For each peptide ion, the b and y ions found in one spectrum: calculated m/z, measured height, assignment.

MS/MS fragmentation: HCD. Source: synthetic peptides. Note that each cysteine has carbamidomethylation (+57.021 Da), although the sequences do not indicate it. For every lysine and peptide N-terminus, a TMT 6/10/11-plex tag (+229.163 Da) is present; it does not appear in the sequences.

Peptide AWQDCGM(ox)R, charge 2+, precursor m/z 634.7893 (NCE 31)
#1 (175.12;15) y1
#2 (301.21;21) b1
#3 (487.29;7) b2
#4 (539.21;37) y4
#5 (615.35;10) b3
#6 (654.23;2) y5
#7 (730.37;100) b4
#8 (782.29;2) y6
#9 (890.40;10) b5
#10 (947.42;13) b6
#11 (968.37;8) y7
#12 (1094.46;6) b7

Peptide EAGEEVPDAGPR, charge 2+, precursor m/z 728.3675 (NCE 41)
#1 (175.12;8) y1
#2 (272.17;4) y2
#3 (329.19;6) y3
#4 (359.21;22) b1
#5 (400.23;100) y4
#6 (430.25;8) b2
#7 (487.27;6) b3
#8 (515.26;1) y5
#9 (612.31;7) y6
#10 (616.31;15) b4
#11 (711.38;7) y7
#12 (745.36;32) b5
#13 (840.42;3) y8
#14 (844.42;11) b6
#15 (1026.49;3) y10
#16 (1056.50;6) b8
#17 (1097.52;6) y11

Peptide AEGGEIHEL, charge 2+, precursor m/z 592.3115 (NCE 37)
#1 (301.21;3) b1
#2 (398.20;17) y3
#3 (430.25;6) b2
#4 (462.24;32) b7²⁺
#5 (487.27;2) b3
#6 (511.29;2) y4
#7 (526.76;13) b8²⁺
#8 (544.29;8) b4
#9 (673.34;100) b5
#10 (786.42;86) b6
#11 (923.48;2) b7

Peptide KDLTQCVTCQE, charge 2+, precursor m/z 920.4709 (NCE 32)
#1 (148.06;2) y1
#2 (276.12;20) y2
#3 (436.15;23) y3
#4 (522.83;26) b5²⁺
#5 (537.20;7) y4
#6 (587.43;15) b1
#7 (602.84;100) b6²⁺
#8 (636.27;1) y5
#9 (652.38;52) b7²⁺
#10 (702.46;36) b2
#11 (702.90;44) b8²⁺
#12 (782.92;13) b9²⁺
#13 (796.30;2) y6
#14 (815.54;11) b3
#15 (846.94;14) b10²⁺
#16 (916.59;14) b4
#17 (1044.65;17) b5
#18 (1204.68;15) b6
#19 (1303.74;12) b7
#20 (1404.79;7) b8

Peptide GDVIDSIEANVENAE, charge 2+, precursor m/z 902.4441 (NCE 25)
#1 (148.06;12) y1
#2 (219.10;23) y2
#3 (333.14;42) y3
#4 (402.22;8) b2
#5 (462.18;42) y4
#6 (501.29;15) b3
#7 (561.25;15) y5
#8 (614.37;35) b4
#9 (675.29;15) y6
#10 (729.40;42) b5
#11 (746.33;8) y7
#12 (816.43;38) b6
#13 (875.37;8) y8
#14 (929.51;100) b7
#15 (1058.56;85) b8
#16 (1129.59;73) b9
#17 (1243.64;50) b10
#18 (1342.71;54) b11
#19 (1471.75;23) b12

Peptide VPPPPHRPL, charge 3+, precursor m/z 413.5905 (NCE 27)
#1 (310.19;2) y5²⁺
#2 (329.24;100) b1
#3 (358.71;3) y6²⁺
#4 (385.26;2) y3
#5 (407.24;1) y7²⁺
#6 (426.29;15) b2
#7 (455.77;2) y8²⁺
#8 (522.31;11) y4
#9 (619.37;68) y5
#10 (716.42;21) y6
#11 (813.47;1) y7

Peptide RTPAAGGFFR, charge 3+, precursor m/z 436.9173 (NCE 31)
#1 (175.12;70) y1
#2 (193.64;22) b1²⁺
#3 (235.13;3) y3²⁺
#4 (244.16;27) b2²⁺
#5 (263.64;3) y4²⁺
#6 (322.19;15) y2
#7 (327.67;3) y6²⁺
#8 (328.21;12) b4²⁺
#9 (363.73;8) b5²⁺
#10 (386.27;4) b1
#11 (392.24;8) b6²⁺
#12 (411.72;7) y8²⁺
#13 (420.75;45) b7²⁺
#14 (469.26;8) y3
#15 (494.28;99) b8²⁺
#16 (526.28;26) y4
#17 (567.82;36) b9²⁺
#18 (583.30;100) y5
#19 (654.34;87) y6
#20 (725.37;29) y7
#21 (822.43;56) y8
#22 (840.49;15) b7
#23 (923.47;7) y9
#24 (987.56;16) b8

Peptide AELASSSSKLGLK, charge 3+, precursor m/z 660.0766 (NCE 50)
#1 (301.21;71) b1
#2 (376.28;63) y1
#3 (430.25;100) b2
#4 (489.36;12) y2
#5 (543.33;46) b3
#6 (546.38;33) y3
#7 (614.37;31) b4
#8 (659.47;13) y4
#9 (660.38;8) b9²⁺
#10 (701.40;18) b5
#11 (788.44;7) b6
#12 (875.47;7) b7
#13 (962.50;9) b8

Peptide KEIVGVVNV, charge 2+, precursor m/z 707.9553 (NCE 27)
#1 (232.13;14) y2
#2 (331.20;7) y3
#3 (464.82;14) b4²⁺
#4 (487.29;2) y5
#5 (493.33;11) b5²⁺
#6 (542.86;60) b6²⁺
#7 (586.36;2) y6
#8 (592.39;100) b7²⁺
#9 (649.42;60) b8²⁺
#10 (699.44;45) y7
#11 (716.47;2) b2
#12 (829.55;3) b3
#13 (928.62;4) b4
#14 (985.64;2) b5
#15 (1084.71;7) b6
#16 (1183.78;6) b7

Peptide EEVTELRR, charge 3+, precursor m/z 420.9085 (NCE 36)
#1 (175.12;48) y1
#2 (222.66;58) y3²⁺
#3 (331.22;13) y2
#4 (337.70;5) y5²⁺
#5 (359.21;37) b1
#6 (387.24;16) y6²⁺
#7 (444.30;6) y3
#8 (451.76;10) y7²⁺
#9 (488.26;100) b2
#10 (543.80;8) b7²⁺
#11 (587.32;30) b3
#12 (688.37;15) b4
#13 (817.41;19) b5
#14 (930.50;5) b6

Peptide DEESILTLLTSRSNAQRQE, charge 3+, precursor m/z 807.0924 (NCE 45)
#1 (148.06;3) y1
#2 (276.12;2) y2
#3 (345.20;33) b1
#4 (432.22;9) y3
#5 (474.24;22) b2
#6 (560.28;5) y4
#7 (603.28;44) b3
#8 (631.32;6) y5
#9 (690.31;100) b4
#10 (745.36;7) y6
#11 (803.40;65) b5
#12 (808.94;2) y14²⁺
#13 (832.39;14) y7
#14 (894.98;3) b14²⁺
#15 (909.00;3) y16²⁺
#16 (916.48;26) b6
#17 (930.50;2) b15²⁺
#18 (973.52;9) y17²⁺
#19 (994.53;2) b16²⁺
#20 (1017.53;9) b7
#21 (1038.04;3) y18²⁺
#22 (1130.61;3) b8

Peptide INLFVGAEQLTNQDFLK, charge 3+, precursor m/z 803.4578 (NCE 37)
#1 (343.25;10) b1
#2 (376.28;94) y1
#3 (457.30;15) b2
#4 (489.36;60) y2
#5 (570.38;51) b3
#6 (636.43;66) y3
#7 (717.45;100) b4
#8 (751.46;55) y4
#9 (816.52;80) b5
#10 (873.54;63) b6
#11 (879.51;21) y5
#12 (944.58;54) b7
#13 (976.54;9) y15²⁺
#14 (993.56;27) y6
#15 (1073.62;45) b8
#16 (1094.60;34) y7
#17 (1201.68;32) b9
#18 (1207.69;7) y8
#19 (1314.76;9) b10
#20 (1335.75;2) y9
#21 (1415.81;3) b11
#22 (1529.85;2) b12

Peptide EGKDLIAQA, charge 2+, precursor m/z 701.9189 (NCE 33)
#1 (218.11;8) y2
#2 (289.15;5) y3
#3 (359.21;11) b1
#4 (416.23;1) b2
#5 (444.76;100) b4²⁺
#6 (501.31;45) b5²⁺
#7 (515.32;1) y5
#8 (557.85;93) b6²⁺
#9 (593.37;81) b7²⁺
#10 (657.40;92) b8²⁺
#11 (773.49;1) b3
#12 (888.52;6) b4
#13 (1001.60;5) b5
#14 (1044.63;5) y8
#15 (1114.69;7) b6
#16 (1185.72;6) b7

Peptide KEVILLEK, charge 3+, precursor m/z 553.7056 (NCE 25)
#1 (294.22;7) b1²⁺
#2 (358.74;22) b2²⁺
#3 (376.28;19) y1
#4 (408.27;56) b3²⁺
#5 (464.82;71) b4²⁺
#6 (505.32;42) y2
#7 (521.36;100) b5²⁺
#8 (577.90;59) b6²⁺
#9 (618.40;39) y3
#10 (642.42;25) b7²⁺
#11 (731.49;36) y4
#12 (844.57;25) y5
#13 (943.64;12) y6